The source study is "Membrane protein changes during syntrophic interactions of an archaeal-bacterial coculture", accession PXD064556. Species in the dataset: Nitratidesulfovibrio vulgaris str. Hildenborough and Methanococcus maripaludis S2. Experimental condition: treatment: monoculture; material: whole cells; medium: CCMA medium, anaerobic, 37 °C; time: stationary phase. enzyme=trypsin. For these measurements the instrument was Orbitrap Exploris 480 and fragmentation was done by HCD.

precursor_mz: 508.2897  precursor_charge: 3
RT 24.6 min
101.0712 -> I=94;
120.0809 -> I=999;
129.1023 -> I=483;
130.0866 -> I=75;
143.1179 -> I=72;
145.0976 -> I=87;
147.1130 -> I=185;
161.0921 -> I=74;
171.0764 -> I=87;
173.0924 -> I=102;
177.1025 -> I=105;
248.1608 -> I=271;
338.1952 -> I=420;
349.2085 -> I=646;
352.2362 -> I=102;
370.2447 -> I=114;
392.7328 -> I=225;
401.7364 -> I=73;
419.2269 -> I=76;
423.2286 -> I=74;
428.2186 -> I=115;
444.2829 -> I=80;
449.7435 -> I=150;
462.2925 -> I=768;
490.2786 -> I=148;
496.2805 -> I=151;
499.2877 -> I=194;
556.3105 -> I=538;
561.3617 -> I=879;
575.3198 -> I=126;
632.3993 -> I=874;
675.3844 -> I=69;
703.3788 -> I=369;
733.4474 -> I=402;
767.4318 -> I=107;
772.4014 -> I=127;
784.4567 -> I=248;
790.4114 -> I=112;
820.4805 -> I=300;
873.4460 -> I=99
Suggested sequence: GAKLEGFSTAVITTK - 99%
Formula: C68H115N17O22; Theoretical neutral mass: 1521.8403 Da; Precursor mass error: +4.6 ppm; Intensity explained: 79%; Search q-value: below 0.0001; Protein's organism: Methanococcus maripaludis
Ion assignments:
101.0712	a2
120.0809	b3-H2O++
129.1023	y1-H2O
130.0866	y1-NH3
145.0976	int(TA-CO)
147.1130	y1
173.0924	int(TA)
248.1608	y2
349.2085	y3
352.2362	b4-H2O
370.2447	b4
401.7364	y8-H2O++
444.2829	y4-H2O
462.2925	y4
499.2877	b5
556.3105	b6
561.3617	y5
632.3993	y6
675.3844	a7
703.3788	b7
733.4474	y7
772.4014	b8-H2O
790.4114	b8
820.4805	y8
873.4460	b9-H2O